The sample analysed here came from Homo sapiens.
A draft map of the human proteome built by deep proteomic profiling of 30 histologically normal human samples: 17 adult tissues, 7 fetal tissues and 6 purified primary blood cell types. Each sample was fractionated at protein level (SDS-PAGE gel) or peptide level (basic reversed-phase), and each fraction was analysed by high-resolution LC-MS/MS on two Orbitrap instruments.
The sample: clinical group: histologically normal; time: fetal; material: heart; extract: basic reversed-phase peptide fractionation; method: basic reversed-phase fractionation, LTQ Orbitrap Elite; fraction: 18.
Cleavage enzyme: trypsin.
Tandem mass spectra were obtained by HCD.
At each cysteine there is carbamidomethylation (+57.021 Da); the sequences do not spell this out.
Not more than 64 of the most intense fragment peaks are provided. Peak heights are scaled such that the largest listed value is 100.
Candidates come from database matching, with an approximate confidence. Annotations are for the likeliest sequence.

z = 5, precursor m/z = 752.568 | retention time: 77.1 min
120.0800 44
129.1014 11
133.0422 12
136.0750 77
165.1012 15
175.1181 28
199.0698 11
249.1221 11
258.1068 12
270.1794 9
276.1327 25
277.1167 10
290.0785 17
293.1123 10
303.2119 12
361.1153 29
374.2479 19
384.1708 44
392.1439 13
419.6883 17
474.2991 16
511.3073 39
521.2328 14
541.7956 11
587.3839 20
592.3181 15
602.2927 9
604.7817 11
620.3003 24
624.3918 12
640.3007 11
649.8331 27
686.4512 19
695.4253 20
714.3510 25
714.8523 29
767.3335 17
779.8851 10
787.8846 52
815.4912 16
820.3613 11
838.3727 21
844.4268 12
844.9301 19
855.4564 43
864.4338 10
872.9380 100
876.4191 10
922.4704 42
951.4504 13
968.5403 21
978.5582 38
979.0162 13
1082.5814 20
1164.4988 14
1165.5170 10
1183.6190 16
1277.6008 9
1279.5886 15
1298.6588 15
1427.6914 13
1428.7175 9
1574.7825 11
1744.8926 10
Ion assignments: y15++ (872.9380), imm. Y (136.0750), y13++ (787.8846), imm. F (120.0800), y7 (855.4564), y16++ (922.4704), y4 (511.3073), y12++ isotope (714.8523), internal EAC (361.1153), y1 (175.1181), y11++ (649.8331), y12++ (714.3510), b2 (276.1327), b6 (620.3003), b8 (838.3727), y8 (968.5403), y9 (1082.5814), y6 (695.4253), y3 (374.2479), y14++ isotope (844.9301), internal CE (290.0785), b7 (767.3335), y10 (1183.6190), b12 (1279.5886), y11 (1298.6588), y10++ (592.3181), b5 (521.2328), b9 (951.4504), y17++ (979.0162), y12 (1427.6914), internal FED (392.1439), y14++ (844.4268), internal QE (258.1068), imm. C(cam) (133.0422), y5 (624.3918), y2 (303.2119), internal FE-CO (249.1221), y9++ (541.7956), b8-H2O (820.3613), y15-NH3++ (864.4338), internal FE (277.1167), internal LVG (270.1794), b6-H2O (602.2927)
Match: FQSSAVM[+15.9949]ALQEACEAYLVGLFEDTNLCAIHAKR (0.99)
Modified residues: oxidation on M7
Calculated mass: 3757.7902 Da
Bonds covered: 24 of 32
Protein match: Histone H3.1 (H3C1, P68431)
Location: 85-117
Species: Homo sapiens